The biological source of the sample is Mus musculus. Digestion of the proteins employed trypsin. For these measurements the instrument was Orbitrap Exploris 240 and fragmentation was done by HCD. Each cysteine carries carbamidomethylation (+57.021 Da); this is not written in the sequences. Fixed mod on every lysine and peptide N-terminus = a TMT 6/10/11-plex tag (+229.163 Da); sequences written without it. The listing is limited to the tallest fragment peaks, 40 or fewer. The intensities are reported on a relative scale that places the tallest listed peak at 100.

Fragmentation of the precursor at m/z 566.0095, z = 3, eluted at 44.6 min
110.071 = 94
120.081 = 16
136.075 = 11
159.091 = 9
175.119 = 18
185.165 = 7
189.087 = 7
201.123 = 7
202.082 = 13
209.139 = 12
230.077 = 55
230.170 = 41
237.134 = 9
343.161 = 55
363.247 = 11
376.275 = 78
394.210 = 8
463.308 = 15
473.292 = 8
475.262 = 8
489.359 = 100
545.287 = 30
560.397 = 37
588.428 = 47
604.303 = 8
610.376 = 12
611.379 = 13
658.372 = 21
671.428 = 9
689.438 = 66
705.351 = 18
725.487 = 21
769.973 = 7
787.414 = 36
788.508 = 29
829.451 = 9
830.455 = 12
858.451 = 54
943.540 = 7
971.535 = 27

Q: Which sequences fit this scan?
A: GSGNLEAIHVIK
Probability correct: 99%
Other contenders: nothing close

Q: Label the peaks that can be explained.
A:
- 110.071: imm. H
- 209.139: int. HV-CO
- 230.170: whole tag
- 237.134: int. HV
- 363.247: y4 2+
- 376.275: y1
- 489.359: y2
- 545.287: b4
- 588.428: y3
- 658.372: b5
- 725.487: y4
- 787.414: b6
- 830.455: a7
- 858.451: b7
- 943.540: a8
- 971.535: b8

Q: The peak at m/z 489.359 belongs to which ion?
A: That peak, m/z 489.359, is y2: the last 2 residues (IK), charge 1+.

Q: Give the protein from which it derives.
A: T-complex protein 1 subunit beta (Cct2, P80314), residues 192 to 203.